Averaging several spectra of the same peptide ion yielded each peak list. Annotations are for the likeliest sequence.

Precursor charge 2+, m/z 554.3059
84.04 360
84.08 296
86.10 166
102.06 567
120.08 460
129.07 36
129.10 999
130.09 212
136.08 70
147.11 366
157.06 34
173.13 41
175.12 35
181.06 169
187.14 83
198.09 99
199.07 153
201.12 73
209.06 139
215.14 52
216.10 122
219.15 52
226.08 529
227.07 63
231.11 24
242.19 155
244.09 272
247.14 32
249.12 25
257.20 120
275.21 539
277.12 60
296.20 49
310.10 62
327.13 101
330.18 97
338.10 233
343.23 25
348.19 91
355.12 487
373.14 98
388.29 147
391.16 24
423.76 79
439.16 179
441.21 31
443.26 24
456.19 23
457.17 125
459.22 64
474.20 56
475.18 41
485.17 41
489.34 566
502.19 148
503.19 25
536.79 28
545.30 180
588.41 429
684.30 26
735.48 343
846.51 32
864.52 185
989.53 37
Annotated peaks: 147.11 y1 +K, 275.21 y2 +K, 388.29 y3 +I, 489.34 y4 +T, 588.41 y5 +V, 735.48 y6 +F, 864.52 y7 +E, 244.09 b2 +EN, 373.14 b3 +E, 129.10 y1-H2O, 130.09 y1-NH3, 257.20 y2-H2O, 846.51 y7-H2O, 423.76 y7-H2O 2+, 226.08 b2-H2O, 227.07 b2-NH3, 355.12 b3-H2O, 502.19 b4-H2O, 102.06 a1, 216.10 a2, 545.30 precursor-H2O 2+, 173.13 int. VT-CO, 187.14 int. TI-CO, 201.12 int. VT, 215.14 int. TI, 219.15 int. FV-CO, 242.19 int. IK, 247.14 int. FV, 249.12 int. EF-CO, 277.12 int. EF, 330.18 int. FVT-H2O, 343.23 int. TIK, 348.19 int. FVT, 391.16 int. NEF, 84.04 Imm-E-H2O, 84.08 Imm-K-NH3, 86.10 Imm-L/I, 120.08 Imm-F
Candidate peptides:
1) ENEFVTIKK: possible
2) ENEFVTLKK: possible
I/L variants: identical fragment masses.

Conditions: Source organism: Homo sapiens. Fragmentation method: HCD.